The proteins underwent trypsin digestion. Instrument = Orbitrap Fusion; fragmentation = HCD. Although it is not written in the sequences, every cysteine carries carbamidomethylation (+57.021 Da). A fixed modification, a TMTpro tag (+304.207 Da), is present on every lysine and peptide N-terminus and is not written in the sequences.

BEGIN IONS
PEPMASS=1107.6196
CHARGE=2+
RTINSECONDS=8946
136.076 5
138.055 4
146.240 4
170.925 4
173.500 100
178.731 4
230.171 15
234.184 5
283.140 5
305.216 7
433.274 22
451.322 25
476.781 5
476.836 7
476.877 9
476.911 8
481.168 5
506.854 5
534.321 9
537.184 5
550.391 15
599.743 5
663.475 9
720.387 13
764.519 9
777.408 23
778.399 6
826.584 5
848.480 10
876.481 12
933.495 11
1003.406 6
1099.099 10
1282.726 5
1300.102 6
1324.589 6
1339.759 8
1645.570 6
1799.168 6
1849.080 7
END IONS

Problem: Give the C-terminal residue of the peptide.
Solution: That is lysine (K).

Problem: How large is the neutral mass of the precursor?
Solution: (m/z − 1.00728) × 2 = 2213.225 Da.

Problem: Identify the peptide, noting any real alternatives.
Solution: QTGEGVGPQEYTLVK
Estimated confidence: confident

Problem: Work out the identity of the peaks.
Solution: 136.08 (Imm-Y); 283.14 (int GPQ); 305.22 (intact tag); 433.27 (b1); 451.32 (y1); 534.32 (b2); 550.39 (y2); 663.48 (y3); 720.39 (b4); 764.52 (y4); 777.41 (b5); 848.48 (a6); 876.48 (b6); 933.50 (b7); 1099.10 (p-NH3²⁺)

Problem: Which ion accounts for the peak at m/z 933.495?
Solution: The m/z 933.495 peak is b7, meaning the first 7 residues (QTGEGVG), charge 1+.